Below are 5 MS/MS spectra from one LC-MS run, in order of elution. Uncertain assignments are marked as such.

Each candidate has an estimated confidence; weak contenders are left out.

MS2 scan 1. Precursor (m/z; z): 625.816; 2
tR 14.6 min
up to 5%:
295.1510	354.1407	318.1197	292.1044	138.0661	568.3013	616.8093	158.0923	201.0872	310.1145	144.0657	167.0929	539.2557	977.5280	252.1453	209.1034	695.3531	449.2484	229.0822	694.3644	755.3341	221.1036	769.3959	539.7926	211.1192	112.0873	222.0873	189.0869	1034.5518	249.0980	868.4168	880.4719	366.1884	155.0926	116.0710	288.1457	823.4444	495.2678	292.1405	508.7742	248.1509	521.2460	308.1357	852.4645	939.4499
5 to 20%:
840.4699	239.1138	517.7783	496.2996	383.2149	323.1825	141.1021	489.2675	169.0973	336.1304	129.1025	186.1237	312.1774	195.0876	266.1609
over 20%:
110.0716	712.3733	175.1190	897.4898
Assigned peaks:
m/z 175.1190: y1 +R
m/z 312.1774: y2 +H
m/z 383.2149: y3 +A
m/z 496.2996: y4 +I
m/z 712.3733: y6 +SE
m/z 897.4898: y7 +K(cam)
m/z 449.2484: y7 2+
m/z 1034.5518: y8 +H
m/z 517.7783: y8 2+
m/z 568.3013: y9 2+ +T
m/z 354.1407: b3 +DTH
m/z 539.2557: b4 +K(cam)
m/z 755.3341: b6 +SE
m/z 868.4168: b7 +I
m/z 939.4499: b8 +A
m/z 158.0923: y1-NH3
m/z 295.1510: y2-NH3
m/z 366.1884: y3-NH3
m/z 694.3644: y6-H2O
m/z 695.3531: y6-NH3
m/z 508.7742: y8-H2O 2+
m/z 336.1304: b3-H2O
m/z 521.2460: b4-H2O
m/z 189.0869: a2
m/z 616.8093: precursor-H2O 2+
m/z 209.1034: int AH
m/z 211.1192: int TH-CO
m/z 221.1036: int TH-H2O
m/z 239.1138: int TH
m/z 323.1825: int HK(cam)
m/z 110.0716: immonium H
m/z 112.0873: immonium R-NH3
Candidate sequences: {"DTHK(cam)SEIAHR": "75%"}

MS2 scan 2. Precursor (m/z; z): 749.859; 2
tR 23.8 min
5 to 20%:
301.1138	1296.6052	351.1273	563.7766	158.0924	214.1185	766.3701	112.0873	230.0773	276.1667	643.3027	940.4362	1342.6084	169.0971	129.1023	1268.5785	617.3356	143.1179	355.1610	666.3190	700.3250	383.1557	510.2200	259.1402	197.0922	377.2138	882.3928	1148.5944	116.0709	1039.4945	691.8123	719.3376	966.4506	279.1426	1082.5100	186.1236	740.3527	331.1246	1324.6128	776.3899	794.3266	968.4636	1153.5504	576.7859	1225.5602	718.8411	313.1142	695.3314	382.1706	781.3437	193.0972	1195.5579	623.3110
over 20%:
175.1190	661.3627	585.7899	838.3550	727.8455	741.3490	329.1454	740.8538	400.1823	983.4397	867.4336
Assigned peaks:
m/z 175.1190: y1 +R
m/z 276.1667: y2 +T
m/z 377.2138: y3 +T
m/z 661.3627: y6 +GVQ
m/z 776.3899: y7 +D
m/z 1148.5944: y11
m/z 643.3027: y12 2+ +D(na)
m/z 700.3250: y13 2+ +N
m/z 214.1185: b2 +VN
m/z 351.1273: b3 +D(na)
m/z 838.3550: b8
m/z 158.0924: y1-NH3
m/z 259.1402: y2-NH3
m/z 1268.5785: y12-NH3
m/z 691.8123: y13-NH3 2+
m/z 197.0922: b2-NH3
m/z 186.1236: a2
m/z 740.8538: precursor-H2O 2+
m/z 741.3490: precursor-NH3 2+
m/z 400.1823: int DGVQ
m/z 112.0873: immonium R-NH3
Candidate sequences: {"VNDAVTTDGVQTTR and a sodium ion in place of a proton (+21.982 Da), position not fixed by the fragments": "90%"}

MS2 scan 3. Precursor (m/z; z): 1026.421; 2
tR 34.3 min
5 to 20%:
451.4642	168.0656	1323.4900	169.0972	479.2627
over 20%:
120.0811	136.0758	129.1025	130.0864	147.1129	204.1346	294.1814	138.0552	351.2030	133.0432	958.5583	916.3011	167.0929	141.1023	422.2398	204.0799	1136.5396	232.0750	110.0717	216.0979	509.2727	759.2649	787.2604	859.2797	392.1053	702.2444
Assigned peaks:
m/z 147.1129: y1 +K
m/z 294.1814: y2 +F
m/z 422.2398: y4 +GA
m/z 509.2727: y5 +S
m/z 1136.5396: y10
m/z 232.0750: b2 +C(cam)A
m/z 392.1053: b3 +C(cam)
m/z 787.2604: b6 +SNH(cam)
m/z 916.3011: b7 +E
m/z 1323.4900: b10 +PYF
m/z 129.1025: y1-H2O
m/z 130.0864: y1-NH3
m/z 133.0432: a1
m/z 204.0799: a2
m/z 759.2649: a6
m/z 216.0979: int SGA
m/z 110.0717: immonium H
m/z 120.0811: immonium F
m/z 136.0758: immonium Y
Candidate sequences: {"C(cam)AC(cam)SNH(cam)EPYFGYSGAFK": "70%"}

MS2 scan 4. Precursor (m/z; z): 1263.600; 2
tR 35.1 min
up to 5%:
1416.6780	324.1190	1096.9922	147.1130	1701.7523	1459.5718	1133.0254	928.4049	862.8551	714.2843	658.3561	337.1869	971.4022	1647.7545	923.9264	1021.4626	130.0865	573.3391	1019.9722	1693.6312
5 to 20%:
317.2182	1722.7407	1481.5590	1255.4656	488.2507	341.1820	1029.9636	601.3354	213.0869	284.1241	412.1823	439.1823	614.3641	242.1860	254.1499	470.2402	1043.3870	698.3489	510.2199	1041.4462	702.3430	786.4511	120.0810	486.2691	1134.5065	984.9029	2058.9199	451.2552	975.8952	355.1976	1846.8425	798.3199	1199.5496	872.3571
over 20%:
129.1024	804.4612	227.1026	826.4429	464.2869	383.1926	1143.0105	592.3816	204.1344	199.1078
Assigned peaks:
m/z 147.1130: y1 +K
m/z 204.1344: y2 +G
m/z 317.2182: y3 +L
m/z 464.2869: y4 +F
m/z 592.3816: y5 +K
m/z 804.4612: y7 +PD
m/z 1416.6780: y12
m/z 1647.7545: y14 +C(cam)A
m/z 1846.8425: y16 +AQ
m/z 923.9264: y16 2+
m/z 2058.9199: y18 +PD
m/z 1029.9636: y18 2+
m/z 1143.0105: y20 2+ +PE
m/z 242.1860: b2 +LK
m/z 1722.7407: b15
m/z 129.1024: y1-H2O
m/z 130.0865: y1-NH3
m/z 786.4511: y7-H2O
m/z 1134.5065: y20-NH3 2+
m/z 451.2552: b4-NH3
m/z 1096.9922: b19-NH3 2+
m/z 284.1241: int PDA
m/z 337.1869: int KPE-H2O
m/z 341.1820: int PDK
m/z 355.1976: int KPE
m/z 412.1823: int PDAQ
m/z 439.1823: int PEPD
m/z 488.2507: int PDKF
m/z 510.2199: int PEPDA
m/z 601.3354: int PDKFL
m/z 658.3561: int PDKFLG
m/z 120.0810: immonium F
Candidate sequences: {"LKPEPDAQC(cam)AAFQEDPDKFLGK plus a sodium ion in place of a proton (+21.982 Da), site not determined": "90%"}

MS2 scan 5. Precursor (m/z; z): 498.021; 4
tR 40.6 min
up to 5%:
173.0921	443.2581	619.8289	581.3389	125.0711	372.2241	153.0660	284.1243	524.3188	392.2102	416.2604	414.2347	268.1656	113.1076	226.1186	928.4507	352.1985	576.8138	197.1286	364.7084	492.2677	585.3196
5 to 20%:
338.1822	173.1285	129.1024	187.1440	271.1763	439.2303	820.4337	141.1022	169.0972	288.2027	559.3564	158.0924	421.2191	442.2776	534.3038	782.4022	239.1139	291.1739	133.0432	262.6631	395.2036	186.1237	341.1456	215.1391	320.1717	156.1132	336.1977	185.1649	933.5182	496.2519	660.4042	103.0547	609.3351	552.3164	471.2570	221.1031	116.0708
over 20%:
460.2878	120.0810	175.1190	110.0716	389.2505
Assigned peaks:
m/z 175.1190: y1 +R
m/z 288.2027: y2 +L
m/z 389.2505: y3 +T
m/z 460.2878: y4 +A
m/z 559.3564: y5 +V
m/z 660.4042: y6 +T
m/z 820.4337: y7 +C(cam)
m/z 933.5182: y8 +L
m/z 338.1822: b3 +SLH
m/z 439.2303: b4 +T
m/z 552.3164: b5 +L
m/z 928.4507: b8 +FGD(cam)
m/z 585.3196: b10 2+ +KL
m/z 158.0924: y1-NH3
m/z 271.1763: y2-NH3
m/z 372.2241: y3-NH3
m/z 186.1237: y3-H2O 2+
m/z 442.2776: y4-H2O
m/z 443.2581: y4-NH3
m/z 320.1717: b3-H2O
m/z 421.2191: b4-H2O
m/z 534.3038: b5-H2O
m/z 173.1285: a2
m/z 524.3188: a5
m/z 173.0921: int AT
m/z 187.1440: int TL-CO
m/z 197.1286: int TL-H2O
m/z 215.1391: int TL
m/z 221.1031: int HT-H2O
m/z 239.1139: int HT
m/z 352.1985: int LHT
m/z 414.2347: int D(cam)KL
m/z 471.2570: int GD(cam)KL
m/z 110.0716: immonium H
m/z 120.0810: immonium F
m/z 133.0432: immonium C(cam)
Candidate sequences: {"SLHTLFGD(cam)KLC(cam)TVATLR": "50%", "SLHTLFGDK(cam)LC(cam)TVATLR": "20%"}

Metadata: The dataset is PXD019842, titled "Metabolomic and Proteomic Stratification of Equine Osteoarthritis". The sample was sourced from Equus caballus. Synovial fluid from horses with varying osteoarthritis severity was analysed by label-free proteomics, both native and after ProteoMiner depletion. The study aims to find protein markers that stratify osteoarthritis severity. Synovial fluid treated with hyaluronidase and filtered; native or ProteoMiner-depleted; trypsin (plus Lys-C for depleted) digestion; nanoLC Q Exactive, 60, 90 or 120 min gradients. Experimental condition: material: synovial fluid; extract: native (no depletion). Protein cleavage by trypsin. Instrument used: Q Exactive.